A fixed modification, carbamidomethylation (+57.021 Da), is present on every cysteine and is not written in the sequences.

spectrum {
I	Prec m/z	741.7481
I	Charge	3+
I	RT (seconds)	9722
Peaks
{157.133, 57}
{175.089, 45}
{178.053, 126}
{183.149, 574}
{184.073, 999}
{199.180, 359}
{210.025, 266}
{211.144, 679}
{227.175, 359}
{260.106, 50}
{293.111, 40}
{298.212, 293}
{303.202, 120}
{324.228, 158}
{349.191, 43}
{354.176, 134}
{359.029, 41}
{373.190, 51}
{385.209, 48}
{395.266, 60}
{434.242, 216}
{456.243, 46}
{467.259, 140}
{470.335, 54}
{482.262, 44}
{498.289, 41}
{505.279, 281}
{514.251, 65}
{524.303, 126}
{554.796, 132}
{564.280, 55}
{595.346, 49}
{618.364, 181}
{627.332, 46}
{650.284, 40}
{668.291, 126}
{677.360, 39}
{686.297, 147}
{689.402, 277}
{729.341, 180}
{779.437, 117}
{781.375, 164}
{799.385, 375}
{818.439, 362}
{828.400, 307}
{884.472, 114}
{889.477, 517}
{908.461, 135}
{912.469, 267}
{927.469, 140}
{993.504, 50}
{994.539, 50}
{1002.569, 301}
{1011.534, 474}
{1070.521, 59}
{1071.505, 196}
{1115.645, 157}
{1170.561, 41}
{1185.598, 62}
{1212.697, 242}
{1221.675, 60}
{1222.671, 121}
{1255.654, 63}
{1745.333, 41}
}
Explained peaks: 303.202 is y(3) +GVK, 434.242 is y(4) +M, 505.279 is y(5) +A, 618.364 is y(6) +L, 689.402 is y(7) +A, 818.439 is y(8) +E, 889.477 is y(9) +A, 1002.569 is y(10) +I, 1115.645 is y(11) +L, 1212.697 is y(12) +P, 211.144 is b(2) +LP, 514.251 is b(5) +DST, 627.332 is b(6) +L, 799.385 is b(8) +GD, 912.469 is b(9) +L, 1011.534 is b(10) +V, 1221.675 is b(12) +PL, 781.375 is b(8)-H2O, 183.149 is a(2), 884.472 is a(9), 199.180 is int(LI-CO), 227.175 is int(LI), 260.106 is int(AMG), 298.212 is int(LIA), 324.228 is int(PLI), 373.190 is int(LAMG), 385.209 is int(GDLV), 395.266 is int(PLIA), 524.303 is int(PLIAE), 595.346 is int(PLIAEA)
Top candidate: LPDSTLGDLVPLIAEALAMGVK - confident
PTMs: none; Formula: C100H171N23O31S; Calculated monoisotopic mass: 2222.2232 Da; Intensity explained: 63%; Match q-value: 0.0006; Order not shown by the fragments: L1-P2, D3-T5, G7-D8, G20-K22

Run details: The sample is from Salmo salar. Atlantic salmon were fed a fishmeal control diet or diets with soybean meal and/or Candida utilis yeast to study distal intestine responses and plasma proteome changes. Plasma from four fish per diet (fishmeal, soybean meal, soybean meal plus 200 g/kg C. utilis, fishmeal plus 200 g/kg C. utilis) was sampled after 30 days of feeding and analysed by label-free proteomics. Recorded for this sample: material: blood plasma. Proteolysis was carried out with trypsin. Instrument for these spectra: Q Exactive.